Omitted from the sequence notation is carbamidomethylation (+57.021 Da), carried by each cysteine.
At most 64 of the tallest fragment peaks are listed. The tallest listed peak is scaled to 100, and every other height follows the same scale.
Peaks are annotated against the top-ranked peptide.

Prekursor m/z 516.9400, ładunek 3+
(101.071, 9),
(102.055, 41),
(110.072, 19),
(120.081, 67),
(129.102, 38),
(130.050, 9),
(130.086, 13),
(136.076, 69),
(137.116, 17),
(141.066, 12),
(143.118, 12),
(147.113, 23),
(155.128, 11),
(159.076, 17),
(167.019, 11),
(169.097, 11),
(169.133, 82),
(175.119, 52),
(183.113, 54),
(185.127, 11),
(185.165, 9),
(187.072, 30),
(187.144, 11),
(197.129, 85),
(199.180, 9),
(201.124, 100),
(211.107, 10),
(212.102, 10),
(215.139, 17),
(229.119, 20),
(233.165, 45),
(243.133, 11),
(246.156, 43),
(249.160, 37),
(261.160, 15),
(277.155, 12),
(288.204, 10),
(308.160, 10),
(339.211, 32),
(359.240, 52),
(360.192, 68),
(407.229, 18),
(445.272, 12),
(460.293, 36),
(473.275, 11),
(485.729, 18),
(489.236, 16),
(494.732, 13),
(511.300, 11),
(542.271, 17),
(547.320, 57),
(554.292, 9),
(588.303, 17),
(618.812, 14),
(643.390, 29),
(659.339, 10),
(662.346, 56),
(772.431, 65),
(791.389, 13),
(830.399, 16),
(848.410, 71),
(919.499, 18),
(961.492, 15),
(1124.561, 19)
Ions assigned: 175.119 = y1 +R; 246.156 = y2 +A; 359.240 = y3 +I; 460.293 = y4 +T; 547.320 = y5 +S; 662.346 = y6 +D; 791.389 = y7 +E; 848.410 = y8 +G; 961.492 = y9 +I; 1124.561 = y10 +Y; 229.119 = b2 +EV; 588.303 = b5 +PVY; 830.399 = y8-H2O; 211.107 = b2-H2O; 308.160 = b3-H2O; 407.229 = b4-H2O; 102.055 = a1; 201.124 = a2; 159.076 = int GE-CO; 169.133 = int VP-CO; 185.127 = int IA; 187.072 = int GE; 187.144 = int TI-CO; 197.129 = int VP; 215.139 = int TI; 249.160 = int YI-CO; 277.155 = int YI; 360.192 = int PVY; 473.275 = int PVYI; 659.339 = int PVYIGE; 136.076 = imm(Y)
Best match: EVPVYIGEDSTIAR, probability 90%
Elemental formula: C68H109N17O24 | Error: +9.7 ppm | Share of listed intensity explained: 62% | Bond coverage: 11 of 13 | Protein: Synemin (SYNM, O15061) | Residues: 456-469 | Stretches of unproven order: E1-V2, P3-V4

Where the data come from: Organism of origin: Homo sapiens. Experimental condition: material: prostate tissue, formalin-fixed paraffin-embedded; method: Super-SILAC spike-in standard, SAX fractionation, Q Exactive; extract: whole cell protein extract, FASP digest. The proteins underwent trypsin digestion. Dissociation method: HCD.